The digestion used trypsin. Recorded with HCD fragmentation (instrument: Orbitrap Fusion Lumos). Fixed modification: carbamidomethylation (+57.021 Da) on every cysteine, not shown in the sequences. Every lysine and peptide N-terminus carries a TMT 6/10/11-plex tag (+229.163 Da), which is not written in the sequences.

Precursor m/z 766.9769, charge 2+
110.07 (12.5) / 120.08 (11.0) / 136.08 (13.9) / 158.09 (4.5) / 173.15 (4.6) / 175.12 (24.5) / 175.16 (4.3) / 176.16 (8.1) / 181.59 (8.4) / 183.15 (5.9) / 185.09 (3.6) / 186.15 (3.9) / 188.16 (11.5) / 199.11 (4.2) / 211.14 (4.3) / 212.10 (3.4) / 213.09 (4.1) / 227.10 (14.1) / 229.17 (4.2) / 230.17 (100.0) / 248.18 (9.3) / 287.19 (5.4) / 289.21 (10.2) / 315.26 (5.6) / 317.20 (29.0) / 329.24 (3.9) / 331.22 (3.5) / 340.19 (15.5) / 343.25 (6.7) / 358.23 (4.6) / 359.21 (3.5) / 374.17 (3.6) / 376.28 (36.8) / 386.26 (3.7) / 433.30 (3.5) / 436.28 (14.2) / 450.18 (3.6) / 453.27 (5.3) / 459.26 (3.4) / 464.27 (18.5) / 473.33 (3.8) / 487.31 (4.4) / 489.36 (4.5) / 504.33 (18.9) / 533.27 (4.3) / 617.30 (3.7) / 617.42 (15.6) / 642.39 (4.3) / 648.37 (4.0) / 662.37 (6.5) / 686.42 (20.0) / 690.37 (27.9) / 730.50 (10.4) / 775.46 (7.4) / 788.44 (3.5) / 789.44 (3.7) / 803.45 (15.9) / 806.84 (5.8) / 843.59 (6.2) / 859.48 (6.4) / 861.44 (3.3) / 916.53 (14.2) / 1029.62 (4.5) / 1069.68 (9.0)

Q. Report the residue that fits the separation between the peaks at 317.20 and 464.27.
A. The two peaks differ by 147.07; this matches phenylalanine (F), residue mass 147.07.

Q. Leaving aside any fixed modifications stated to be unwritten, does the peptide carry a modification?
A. No reportable modification.

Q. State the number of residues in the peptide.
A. Number of residues: 9.

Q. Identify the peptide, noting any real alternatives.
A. SFPEIIIQK, confident, 99%

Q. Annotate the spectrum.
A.
376.28	y1
504.33	y2
617.42	y3
730.50	y4
843.59	y5
1069.68	y7
317.20	b1
464.27	b2
690.37	b4
803.45	b5
916.53	b6
1029.62	b7
487.31	y2-NH3
289.21	a1
436.28	a2
662.37	a4
775.46	a5
340.19	int PEI
374.17	int FPE
453.27	int PEII
120.08	imm F
230.17	intact tag

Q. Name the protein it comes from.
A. Platelet endothelial cell adhesion molecule (PECAM1, Q95242), residues 266 to 274 (other genes whose proteins hold it: 2).